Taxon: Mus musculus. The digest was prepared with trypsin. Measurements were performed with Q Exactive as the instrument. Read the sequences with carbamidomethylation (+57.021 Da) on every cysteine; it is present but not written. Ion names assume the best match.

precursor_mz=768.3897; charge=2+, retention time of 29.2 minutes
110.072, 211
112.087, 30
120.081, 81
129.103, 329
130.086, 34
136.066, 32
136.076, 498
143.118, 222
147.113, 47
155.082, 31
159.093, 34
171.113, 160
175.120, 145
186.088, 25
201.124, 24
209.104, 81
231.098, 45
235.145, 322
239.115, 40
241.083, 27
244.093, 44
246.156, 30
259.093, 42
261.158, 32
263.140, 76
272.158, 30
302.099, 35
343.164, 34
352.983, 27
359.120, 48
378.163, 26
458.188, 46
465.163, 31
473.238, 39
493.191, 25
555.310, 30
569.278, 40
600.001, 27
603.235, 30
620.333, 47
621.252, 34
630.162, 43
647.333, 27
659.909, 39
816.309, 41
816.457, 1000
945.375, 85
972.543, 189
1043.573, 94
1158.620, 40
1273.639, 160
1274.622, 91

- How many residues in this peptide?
  It has 15 residues.

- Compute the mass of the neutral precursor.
  It comes to 1534.765 Da, via (m/z − 1.00728) × 2.

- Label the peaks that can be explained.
    175.120 y1
  620.333 y6
  816.457 y8
  972.543 y10
  1043.573 y11
  1158.620 y12
  1273.639 y13
  263.140 b2
  378.163 b3
  493.191 b4
  621.252 b6
  1274.622 b13
  603.235 b6-H2O
  235.145 a2
  201.124 int IS
  244.093 int DAG
  272.158 int SAI
  302.099 int DDA
  359.120 int DDAG
  555.310 int PVSSAI
  112.087 immonium R-NH3
  136.076 immonium Y

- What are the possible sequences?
    YVDDAGVPVSSAISR - 99%

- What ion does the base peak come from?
  m/z 816.457 is y8: the last 8 residues (PVSSAISR), charge 1+.

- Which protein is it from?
  Exostosin-2 (Ext2, P70428), residues 114 to 128.